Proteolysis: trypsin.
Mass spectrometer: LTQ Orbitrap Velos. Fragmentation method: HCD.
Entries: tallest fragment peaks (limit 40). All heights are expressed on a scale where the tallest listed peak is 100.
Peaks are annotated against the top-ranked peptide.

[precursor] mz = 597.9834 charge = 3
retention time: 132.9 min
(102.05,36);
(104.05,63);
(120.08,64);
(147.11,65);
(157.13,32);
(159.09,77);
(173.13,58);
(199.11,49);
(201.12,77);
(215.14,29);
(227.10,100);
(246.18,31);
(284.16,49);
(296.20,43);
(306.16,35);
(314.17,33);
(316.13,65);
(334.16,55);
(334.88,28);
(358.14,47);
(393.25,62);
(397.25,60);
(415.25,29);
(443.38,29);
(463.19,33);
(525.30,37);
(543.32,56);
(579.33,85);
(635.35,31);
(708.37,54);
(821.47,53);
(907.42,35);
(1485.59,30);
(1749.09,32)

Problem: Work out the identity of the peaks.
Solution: 147.11 -> y1 +K, 246.18 -> y2 +V, 393.25 -> y3 +F, 579.33 -> y4 +W, 708.37 -> y5 +E, 821.47 -> y6 +L, 201.12 -> b2 +LS, 415.25 -> b4 +LT, 543.32 -> b5 +Q, 296.20 -> b3-H2O, 397.25 -> b4-H2O, 525.30 -> b5-H2O, 173.13 -> a2, 199.11 -> internal PE-CO, 215.14 -> internal LT, 227.10 -> internal PE, 306.16 -> internal WF-CO, 314.17 -> internal ALE, 316.13 -> internal EW, 334.16 -> internal WF, 358.14 -> internal PEM, 102.05 -> E immonium, 104.05 -> M immonium, 120.08 -> F immonium, 159.09 -> W immonium

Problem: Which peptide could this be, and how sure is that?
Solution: LSLTQPEMALEWFVK
Certainty: secure, 99%